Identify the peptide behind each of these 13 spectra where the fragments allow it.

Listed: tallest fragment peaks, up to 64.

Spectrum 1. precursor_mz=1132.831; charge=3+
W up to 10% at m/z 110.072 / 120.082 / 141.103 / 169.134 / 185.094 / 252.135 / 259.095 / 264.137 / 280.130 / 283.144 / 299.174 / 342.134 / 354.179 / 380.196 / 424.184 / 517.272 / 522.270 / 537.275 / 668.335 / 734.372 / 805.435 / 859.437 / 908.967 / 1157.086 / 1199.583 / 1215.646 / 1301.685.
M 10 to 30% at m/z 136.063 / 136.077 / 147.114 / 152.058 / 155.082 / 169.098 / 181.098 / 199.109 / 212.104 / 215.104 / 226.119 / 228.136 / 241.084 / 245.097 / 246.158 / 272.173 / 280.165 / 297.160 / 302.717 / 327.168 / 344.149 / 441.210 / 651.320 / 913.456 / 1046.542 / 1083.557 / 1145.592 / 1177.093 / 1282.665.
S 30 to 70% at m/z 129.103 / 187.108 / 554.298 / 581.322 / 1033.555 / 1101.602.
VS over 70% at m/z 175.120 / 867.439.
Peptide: DVEETS(ph)QVNSLEAT(ph)PPQEHVNQFSQGPLR [weak]; alternatively DVEET(ph)SQVNSLEAT(ph)PPQEHVNQFSQGPLR [very weak]; alternatively DVEETSQVNS(ph)LEAT(ph)PPQEHVNQFSQGPLR [very weak]
Peak annotations for the first candidate: imm(H) (110.072), imm(F) (120.082), y1 (175.120), a2 (187.108), b2 (215.104), b3 (344.149), y15++ (867.439), y16-H3PO4++ (908.967), y9 (1046.542), y10 (1145.592), y11 (1282.665)

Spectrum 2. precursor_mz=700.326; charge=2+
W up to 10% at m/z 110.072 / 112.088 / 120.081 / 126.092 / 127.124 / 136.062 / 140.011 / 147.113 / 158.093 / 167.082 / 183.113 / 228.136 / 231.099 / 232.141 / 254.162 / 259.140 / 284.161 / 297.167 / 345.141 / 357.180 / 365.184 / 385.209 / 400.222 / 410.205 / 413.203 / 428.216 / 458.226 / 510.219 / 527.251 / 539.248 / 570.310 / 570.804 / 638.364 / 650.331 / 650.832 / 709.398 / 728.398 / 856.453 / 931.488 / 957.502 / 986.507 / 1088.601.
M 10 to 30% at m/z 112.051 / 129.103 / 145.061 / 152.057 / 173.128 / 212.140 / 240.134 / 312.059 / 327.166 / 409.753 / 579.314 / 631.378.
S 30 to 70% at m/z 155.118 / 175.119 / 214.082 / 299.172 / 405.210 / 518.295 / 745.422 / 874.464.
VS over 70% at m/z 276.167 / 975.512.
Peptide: SGS(ph)ITENIIETR [very strong]
Monoisotopic mass: 1398.6392 Da
Peak annotations: imm(R-NH3) (112.088), b2 (145.061), y1-NH3 (158.093), y1 (175.119), b3-H3PO4 (214.082), internal-NI (228.136), internal-TE (231.099), y2-NH3 (259.140), y2 (276.167), b3 (312.059), b4-H3PO4 (327.166), internal-TEN (345.141), internal-ENI (357.180), y3 (405.210), b5-H3PO4 (428.216), internal-ITEN (458.226), y4 (518.295), y10-H3PO4++ (579.314), y5 (631.378), y6-NH3 (728.398), y6 (745.422), y7-H2O (856.453), y7 (874.464), y8-H2O (957.502), y8 (975.512), y9 (1088.601)

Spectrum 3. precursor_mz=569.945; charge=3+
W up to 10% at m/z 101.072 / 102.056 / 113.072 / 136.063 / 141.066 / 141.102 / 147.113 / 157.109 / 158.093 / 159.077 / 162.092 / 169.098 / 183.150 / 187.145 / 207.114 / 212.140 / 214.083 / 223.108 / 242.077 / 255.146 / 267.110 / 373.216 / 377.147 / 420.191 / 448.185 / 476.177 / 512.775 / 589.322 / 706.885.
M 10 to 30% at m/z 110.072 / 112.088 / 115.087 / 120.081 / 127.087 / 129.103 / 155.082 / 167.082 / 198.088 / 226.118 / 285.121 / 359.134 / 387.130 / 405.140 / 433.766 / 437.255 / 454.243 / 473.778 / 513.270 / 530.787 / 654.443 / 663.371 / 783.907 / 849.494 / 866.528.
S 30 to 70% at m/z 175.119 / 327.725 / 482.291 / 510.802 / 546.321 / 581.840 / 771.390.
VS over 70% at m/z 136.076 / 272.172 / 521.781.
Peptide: AS(ph)GSYAAGPPDILRPR [moderate]; alternatively ASGS(ph)YAAGPPDILRPR [very weak]
Peak annotations for the first candidate: imm(R-NH3) (112.088), internal-GP-CO (127.087), imm(Y) (136.076), b2-H3PO4 (141.066), internal-GP (155.082), y1-H2O (157.109), y1-NH3 (158.093), y1 (175.119), b3-H3PO4 (198.088), internal-AGP (226.118), y2-NH3 (255.146), y2 (272.172), b4-H3PO4 (285.121), y5++ (327.725), y7++ (433.766), b5-H3PO4 (448.185), y8-NH3++ (473.778), y8++ (482.291), y9++ (510.802), y10++ (546.321), y11++ (581.840), y5 (654.443), y12++ (663.371), y13++ (706.885), y7-NH3 (849.494), y7 (866.528)

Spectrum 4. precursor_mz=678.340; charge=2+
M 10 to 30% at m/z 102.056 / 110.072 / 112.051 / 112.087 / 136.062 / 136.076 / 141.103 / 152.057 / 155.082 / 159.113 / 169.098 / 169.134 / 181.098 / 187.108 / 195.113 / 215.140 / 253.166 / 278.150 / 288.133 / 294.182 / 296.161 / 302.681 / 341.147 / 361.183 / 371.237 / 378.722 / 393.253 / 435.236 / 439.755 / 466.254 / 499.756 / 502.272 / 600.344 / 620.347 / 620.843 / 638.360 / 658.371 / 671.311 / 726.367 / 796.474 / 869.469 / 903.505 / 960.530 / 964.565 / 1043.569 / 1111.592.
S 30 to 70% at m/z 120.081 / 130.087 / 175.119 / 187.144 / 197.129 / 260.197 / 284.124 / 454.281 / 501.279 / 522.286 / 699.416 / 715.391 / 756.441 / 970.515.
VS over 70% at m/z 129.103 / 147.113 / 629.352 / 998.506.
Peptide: RTLT(ph)GFGPGEIK [strong]
Monoisotopic mass: 1354.6646 Da
Peak annotations: imm(E) (102.056), imm(R-NH3) (112.087), imm(F) (120.081), y1-H2O (129.103), y1-NH3 (130.087), y1 (147.113), y2 (260.197), internal-PGE (284.124), internal-GPGE (341.147), b3 (371.237), b9-H3PO4++ (435.236), b4-H3PO4 (454.281), b10-H3PO4++ (499.756), y6 (600.344), parent-H3PO4++ (629.352), b6-H3PO4 (658.371), b7-H3PO4 (715.391), b9-H3PO4 (869.469), b10-H3PO4 (998.506), b11-H3PO4 (1111.592)

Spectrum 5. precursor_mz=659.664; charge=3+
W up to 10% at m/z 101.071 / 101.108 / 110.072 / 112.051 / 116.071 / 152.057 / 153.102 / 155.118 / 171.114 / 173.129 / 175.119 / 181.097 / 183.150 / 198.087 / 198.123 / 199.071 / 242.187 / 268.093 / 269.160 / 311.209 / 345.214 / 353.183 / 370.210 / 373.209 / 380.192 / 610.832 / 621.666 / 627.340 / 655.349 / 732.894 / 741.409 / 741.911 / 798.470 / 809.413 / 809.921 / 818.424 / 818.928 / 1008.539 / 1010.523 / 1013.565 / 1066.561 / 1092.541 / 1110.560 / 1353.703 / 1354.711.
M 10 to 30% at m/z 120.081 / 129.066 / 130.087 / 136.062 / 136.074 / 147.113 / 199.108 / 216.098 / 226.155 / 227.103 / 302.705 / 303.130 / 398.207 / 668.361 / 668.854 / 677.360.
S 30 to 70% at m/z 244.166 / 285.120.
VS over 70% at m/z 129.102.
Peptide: TNS(ph)IKPENGGTSRPITPK [very strong]
Monoisotopic mass: 1975.9728 Da
Peak annotations: imm(K) (101.108), y1-H2O (129.102), y1-NH3 (130.087), y1 (147.113), b2-H2O (198.087), b2-NH3 (199.071), b2 (216.098), y2-H2O (226.155), y2 (244.166), b3-H3PO4 (285.120), internal-GGTS (303.130), y3 (345.214), b4-H3PO4 (398.207), y13-H2O++ (668.361), y13-NH3++ (668.854), y13++ (677.360), y14-NH3++ (732.894), y14++ (741.409), y14++ 13C (741.911), b16-H3PO4++ (818.424), b16-H3PO4++ 13C (818.928), y10 (1013.565), y13 (1353.703), y13 13C (1354.711)

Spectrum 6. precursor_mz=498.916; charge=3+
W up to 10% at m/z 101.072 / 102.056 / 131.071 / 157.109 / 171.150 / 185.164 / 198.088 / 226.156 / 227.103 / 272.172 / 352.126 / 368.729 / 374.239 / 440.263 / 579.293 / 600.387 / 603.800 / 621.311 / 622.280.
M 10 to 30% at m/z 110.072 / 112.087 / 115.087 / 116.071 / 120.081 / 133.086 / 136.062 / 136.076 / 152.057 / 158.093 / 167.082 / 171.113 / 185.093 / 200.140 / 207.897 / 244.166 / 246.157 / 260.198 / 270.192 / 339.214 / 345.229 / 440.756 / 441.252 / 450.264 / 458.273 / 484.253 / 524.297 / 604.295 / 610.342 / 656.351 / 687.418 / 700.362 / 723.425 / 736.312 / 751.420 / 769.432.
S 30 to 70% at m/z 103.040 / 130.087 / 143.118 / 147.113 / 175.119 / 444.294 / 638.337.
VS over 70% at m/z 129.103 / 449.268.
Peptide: KASQS(ph)PESGVVVAR [moderate]; alternatively KAS(ph)QSPESGVVVAR [very weak]
Peak annotations for the first candidate: imm(Q) (101.072), imm(E) (102.056), imm(R-NH3) (112.087), y1-H2O (157.109), y1-NH3 (158.093), y1 (175.119), b2 (200.140), y2 (246.157), y3 (345.229), y4 (444.294), b5-H3PO4 (484.253), y6 (600.387), y7 (687.418)

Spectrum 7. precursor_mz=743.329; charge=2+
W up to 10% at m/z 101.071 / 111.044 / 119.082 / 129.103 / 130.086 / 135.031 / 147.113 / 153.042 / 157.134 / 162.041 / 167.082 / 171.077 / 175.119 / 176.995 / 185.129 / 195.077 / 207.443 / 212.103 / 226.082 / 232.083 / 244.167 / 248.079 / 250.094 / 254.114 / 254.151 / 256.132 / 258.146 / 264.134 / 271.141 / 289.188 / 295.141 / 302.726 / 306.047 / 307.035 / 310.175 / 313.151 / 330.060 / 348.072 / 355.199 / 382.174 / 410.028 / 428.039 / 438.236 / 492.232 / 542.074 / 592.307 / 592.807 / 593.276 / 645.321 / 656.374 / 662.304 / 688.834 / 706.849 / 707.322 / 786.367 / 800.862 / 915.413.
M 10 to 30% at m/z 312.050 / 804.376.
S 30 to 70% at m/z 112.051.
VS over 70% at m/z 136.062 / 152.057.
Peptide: ALS(ph)TTQPSQSEEK [weak]; alternatively ALSTT(ph)QPSQSEEK [very weak]; alternatively ALST(ph)TQPSQSEEK [very weak]
Peak annotations for the first candidate: imm(Q) (101.071), y1-H2O (129.103), y1-NH3 (130.086), y1 (147.113), a2 (157.134), b2 (185.129), b3-H3PO4 (254.151), y2-H2O (258.146), b4-H3PO4 (355.199), y4 (492.232), y6 (707.322), y7-H2O (786.367), y7 (804.376), y8-NH3 (915.413)

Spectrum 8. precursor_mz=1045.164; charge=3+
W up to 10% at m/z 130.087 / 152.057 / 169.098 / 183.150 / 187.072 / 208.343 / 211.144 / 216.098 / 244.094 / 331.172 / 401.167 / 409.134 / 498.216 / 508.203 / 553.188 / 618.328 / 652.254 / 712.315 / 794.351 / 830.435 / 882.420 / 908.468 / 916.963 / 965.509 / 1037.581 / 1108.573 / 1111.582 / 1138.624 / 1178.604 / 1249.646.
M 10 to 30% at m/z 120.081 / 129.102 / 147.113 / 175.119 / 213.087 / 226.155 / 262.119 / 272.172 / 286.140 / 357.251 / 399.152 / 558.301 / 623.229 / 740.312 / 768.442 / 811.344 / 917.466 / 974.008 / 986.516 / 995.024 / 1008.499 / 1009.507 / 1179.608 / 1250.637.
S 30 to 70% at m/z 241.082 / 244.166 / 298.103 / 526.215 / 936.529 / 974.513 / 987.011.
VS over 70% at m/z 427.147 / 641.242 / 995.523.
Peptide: FNVKEPDVITIDDNS(ph)PMTTPAPLGQTPR [weak]; alternatively FNVKEPDVIT(ph)IDDNSPMTTPAPLGQTPR [very weak]
Peak annotations for the first candidate: imm(F) (120.081), y1 (175.119), b2 (262.119), y2 (272.172), y5 (558.301), b5 (618.328), y7 (768.442), y9 (936.529), y10 (1037.581), y11 (1138.624)

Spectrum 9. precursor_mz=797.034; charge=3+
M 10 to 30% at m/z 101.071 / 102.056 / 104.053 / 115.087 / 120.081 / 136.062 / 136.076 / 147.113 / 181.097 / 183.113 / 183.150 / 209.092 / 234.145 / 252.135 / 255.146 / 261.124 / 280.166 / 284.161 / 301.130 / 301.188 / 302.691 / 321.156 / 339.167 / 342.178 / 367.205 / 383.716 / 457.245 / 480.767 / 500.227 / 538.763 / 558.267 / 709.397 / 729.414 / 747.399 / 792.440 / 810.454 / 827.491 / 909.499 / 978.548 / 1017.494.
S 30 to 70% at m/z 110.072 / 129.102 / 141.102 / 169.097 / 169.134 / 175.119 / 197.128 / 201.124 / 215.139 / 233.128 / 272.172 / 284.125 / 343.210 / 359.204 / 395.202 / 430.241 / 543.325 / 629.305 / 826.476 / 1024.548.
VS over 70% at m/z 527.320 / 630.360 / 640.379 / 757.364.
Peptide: STIQHNNNMNIDT(ph)PVSALPSR [weak]; alternatively S(ph)TIQHNNNMNIDTPVSALPSR [very weak]; alternatively ST(ph)IQHNNNMNIDTPVSALPSR [very weak]
Peak annotations for the first candidate: imm(Q) (101.071), imm(M) (104.053), imm(H) (110.072), y1 (175.119), b3-H2O (284.161), y3-NH3 (342.178), y3 (359.204), y5 (543.325), y6 (630.360), y8 (826.476), y10-H3PO4 (1024.548)

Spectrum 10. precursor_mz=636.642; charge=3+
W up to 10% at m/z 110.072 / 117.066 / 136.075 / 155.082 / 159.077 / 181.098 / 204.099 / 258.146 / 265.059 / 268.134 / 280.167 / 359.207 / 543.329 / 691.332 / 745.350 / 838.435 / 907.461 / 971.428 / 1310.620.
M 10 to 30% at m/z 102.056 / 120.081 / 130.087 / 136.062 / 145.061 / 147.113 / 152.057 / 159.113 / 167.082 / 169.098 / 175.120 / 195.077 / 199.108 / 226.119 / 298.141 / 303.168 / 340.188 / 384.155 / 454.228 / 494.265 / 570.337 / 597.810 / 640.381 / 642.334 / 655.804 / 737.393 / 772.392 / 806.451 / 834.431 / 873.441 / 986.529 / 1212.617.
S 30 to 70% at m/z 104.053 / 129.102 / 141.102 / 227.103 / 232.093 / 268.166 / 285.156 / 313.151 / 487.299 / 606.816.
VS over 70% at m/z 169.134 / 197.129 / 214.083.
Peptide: SGSVPVAPELTSDT(ph)PSRK [strong]
Monoisotopic mass: 1906.9037 Da
Peak annotations: imm(E) (102.056), a2 (117.066), y1-H2O (129.102), y1-NH3 (130.087), b2 (145.061), y1 (147.113), a3 (204.099), b3-H2O (214.083), b3 (232.093), internal-PVA (268.166), internal-APE (298.141), b4-H2O (313.151), internal-PEL (340.188), y4 (487.299), internal-PVAPE (494.265), y5-H3PO4 (570.337), y11-H3PO4++ (606.816), y12-H3PO4++ (642.334), y11++ (655.804), y7-H3PO4 (772.392), y8-H3PO4 (873.441), y8 (971.428), y9-H3PO4 (986.529), y11-H3PO4 (1212.617)

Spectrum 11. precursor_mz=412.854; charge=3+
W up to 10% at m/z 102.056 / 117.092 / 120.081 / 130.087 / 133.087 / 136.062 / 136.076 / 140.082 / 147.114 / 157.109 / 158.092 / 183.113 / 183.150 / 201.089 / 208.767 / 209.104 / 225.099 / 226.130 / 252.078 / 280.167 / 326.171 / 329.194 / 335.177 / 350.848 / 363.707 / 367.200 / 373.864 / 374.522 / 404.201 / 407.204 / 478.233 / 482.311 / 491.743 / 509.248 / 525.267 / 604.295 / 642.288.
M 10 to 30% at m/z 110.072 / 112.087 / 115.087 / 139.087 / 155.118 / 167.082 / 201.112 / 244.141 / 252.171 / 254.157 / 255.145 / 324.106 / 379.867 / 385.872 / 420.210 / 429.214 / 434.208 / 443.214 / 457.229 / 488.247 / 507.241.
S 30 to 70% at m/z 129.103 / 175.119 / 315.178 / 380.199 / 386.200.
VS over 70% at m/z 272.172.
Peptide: RS(ph)PGRDSEPR [very strong]
Monoisotopic mass: 1235.5408 Da
Peak annotations: imm(E) (102.056), imm(R-NH3) (112.087), y1-H2O (157.109), y1-NH3 (158.092), y1 (175.119), y3++ (201.112), b2-H3PO4 (226.130), y2-NH3 (255.145), y2 (272.172), b2 (324.106), b6-H3PO4++ (326.171), parent-H3PO4+++ (380.199), b8-H3PO4++ (434.208), y8++ (457.229), y4 (488.247), y9-H3PO4++ (491.743), internal-PGRDSE (642.288)

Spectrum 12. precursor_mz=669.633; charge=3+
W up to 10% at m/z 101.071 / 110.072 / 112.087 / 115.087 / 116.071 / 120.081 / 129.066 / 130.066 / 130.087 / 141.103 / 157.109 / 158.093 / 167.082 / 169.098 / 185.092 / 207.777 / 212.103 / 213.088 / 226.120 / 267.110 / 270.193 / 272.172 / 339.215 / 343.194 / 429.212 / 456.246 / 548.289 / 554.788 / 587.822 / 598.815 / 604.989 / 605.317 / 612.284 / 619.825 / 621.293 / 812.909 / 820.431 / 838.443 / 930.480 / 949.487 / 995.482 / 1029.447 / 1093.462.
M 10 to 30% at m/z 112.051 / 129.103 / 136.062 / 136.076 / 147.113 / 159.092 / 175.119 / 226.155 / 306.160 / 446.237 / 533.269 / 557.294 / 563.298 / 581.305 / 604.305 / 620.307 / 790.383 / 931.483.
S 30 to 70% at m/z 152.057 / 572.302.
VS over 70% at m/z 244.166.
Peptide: AGSS(ph)PARPNGNQWASPSSR [moderate]; alternatively AGS(ph)SPARPNGNQWASPSSR [very weak]
Peak annotations for the first candidate: a2 (101.071), imm(R-NH3) (112.087), b2 (129.066), y1-H2O (157.109), y1-NH3 (158.093), imm(W) (159.092), y1 (175.119), y4-NH3 (429.212), y4 (446.237), y5 (533.269), y6 (604.305), y7 (790.383), y15++ (812.909)

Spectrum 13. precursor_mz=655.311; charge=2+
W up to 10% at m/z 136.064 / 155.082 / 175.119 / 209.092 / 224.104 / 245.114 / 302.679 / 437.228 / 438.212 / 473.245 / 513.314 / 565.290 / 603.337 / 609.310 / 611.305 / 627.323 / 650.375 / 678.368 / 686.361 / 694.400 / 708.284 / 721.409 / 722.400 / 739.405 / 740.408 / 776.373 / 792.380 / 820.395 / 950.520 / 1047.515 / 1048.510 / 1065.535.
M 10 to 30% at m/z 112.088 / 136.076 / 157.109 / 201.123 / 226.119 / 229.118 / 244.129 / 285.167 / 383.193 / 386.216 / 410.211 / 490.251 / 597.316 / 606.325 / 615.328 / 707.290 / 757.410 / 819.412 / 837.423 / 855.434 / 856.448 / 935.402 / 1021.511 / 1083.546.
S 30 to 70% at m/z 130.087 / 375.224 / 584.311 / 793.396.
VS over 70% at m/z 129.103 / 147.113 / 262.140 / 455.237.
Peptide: RQTS(ph)PGIDLDK [very strong]
Monoisotopic mass: 1308.6075 Da
Peak annotations: imm(R-NH3) (112.088), y1-H2O (129.103), y1-NH3 (130.087), y1 (147.113), internal-PG (155.082), internal-ID-CO (201.123), internal-ID (229.118), y2-H2O (244.129), y2-NH3 (245.114), y2 (262.140), b2 (285.167), y3 (375.224), internal-PGID (383.193), b3 (386.216), b4-H3PO4 (455.237), y4 (490.251), y5 (603.337), parent-H3PO4++ (606.325), b6-H3PO4 (609.310), internal-PGIDLD (611.305), b6 (707.290), b7-H3PO4 (722.400), y7-H2O (739.405), y7 (757.410), b8-H3PO4 (837.423), b8 (935.402), b10-H3PO4 (1065.535)

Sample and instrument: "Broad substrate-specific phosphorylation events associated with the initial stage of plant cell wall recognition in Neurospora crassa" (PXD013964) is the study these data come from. The sample originates from Neurospora crassa. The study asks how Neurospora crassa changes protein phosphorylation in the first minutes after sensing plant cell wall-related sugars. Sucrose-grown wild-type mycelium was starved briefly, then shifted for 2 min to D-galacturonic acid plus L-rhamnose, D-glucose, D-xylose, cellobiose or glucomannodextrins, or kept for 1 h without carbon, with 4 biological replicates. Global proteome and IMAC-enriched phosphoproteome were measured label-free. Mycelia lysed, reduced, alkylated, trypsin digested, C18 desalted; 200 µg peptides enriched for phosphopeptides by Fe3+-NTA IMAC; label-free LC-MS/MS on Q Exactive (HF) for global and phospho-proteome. The digestion used trypsin.